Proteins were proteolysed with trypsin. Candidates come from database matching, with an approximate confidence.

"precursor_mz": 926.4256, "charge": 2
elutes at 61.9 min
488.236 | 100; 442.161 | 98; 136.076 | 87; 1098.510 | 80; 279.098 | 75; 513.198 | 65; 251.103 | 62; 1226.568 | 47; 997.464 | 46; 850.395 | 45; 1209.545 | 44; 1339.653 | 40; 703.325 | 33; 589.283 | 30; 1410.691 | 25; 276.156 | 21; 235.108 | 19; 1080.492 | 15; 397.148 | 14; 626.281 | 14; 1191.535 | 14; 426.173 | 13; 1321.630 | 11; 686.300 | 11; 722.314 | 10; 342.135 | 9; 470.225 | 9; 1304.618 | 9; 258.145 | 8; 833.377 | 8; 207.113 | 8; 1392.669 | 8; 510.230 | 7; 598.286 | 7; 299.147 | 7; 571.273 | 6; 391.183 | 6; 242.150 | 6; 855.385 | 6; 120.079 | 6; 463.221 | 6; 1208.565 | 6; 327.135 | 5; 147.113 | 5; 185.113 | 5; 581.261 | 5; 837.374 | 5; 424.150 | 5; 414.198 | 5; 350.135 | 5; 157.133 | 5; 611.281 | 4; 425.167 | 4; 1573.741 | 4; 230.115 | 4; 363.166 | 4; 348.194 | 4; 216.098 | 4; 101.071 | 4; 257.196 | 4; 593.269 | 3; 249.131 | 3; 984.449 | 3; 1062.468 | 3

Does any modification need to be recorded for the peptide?
Reportable modification: yes; deamidation on N13.

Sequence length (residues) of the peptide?
Residues: 15.

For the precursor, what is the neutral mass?
(m/z − 1.00728) × 2 = 1850.837 Da.

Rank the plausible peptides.
DYYALQTFFNTPN(+0.98)EK
Probability correct: 99%

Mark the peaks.
* 101.071 = Q immonium
* 120.079 = F immonium
* 136.076 = Y immonium
* 147.113 = y1
* 207.113 = internal YA-CO
* 216.098 = internal NT
* 230.115 = internal QT
* 235.108 = internal YA
* 242.150 = internal LQ
* 251.103 = a2
* 258.145 = y2-H2O
* 276.156 = y2
* 279.098 = b2
* 327.135 = internal YY
* 348.194 = internal YAL
* 363.166 = internal FNT
* 391.183 = y3
* 424.150 = b3-H2O
* 442.161 = b3
* 470.225 = y4-H2O
* 488.236 = y4
* 513.198 = b4
* 571.273 = y5-H2O
* 589.283 = y5
* 598.286 = a5
* 626.281 = b5
* 686.300 = y6-NH3
* 703.325 = y6
* 837.374 = b7-H2O
* 850.395 = y7
* 855.385 = b7
* 984.449 = b8-H2O
* 997.464 = y8
* 1080.492 = y9-H2O
* 1098.510 = y9
* 1208.565 = y10-H2O
* 1209.545 = y10-NH3
* 1226.568 = y10
* 1339.653 = y11
* 1392.669 = y12-H2O
* 1410.691 = y12
* 1573.741 = y13

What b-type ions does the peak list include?
b2, b3, b4, b5 and b7.

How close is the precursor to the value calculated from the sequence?
The computed m/z is 926.4254; the error is therefore +0.2 ppm.

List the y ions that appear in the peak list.
y1, y2, y3, y4, y5, y6, y7, y8, y9, y10, y11, y12 and y13.

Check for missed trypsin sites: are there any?
Missed cleavages: none.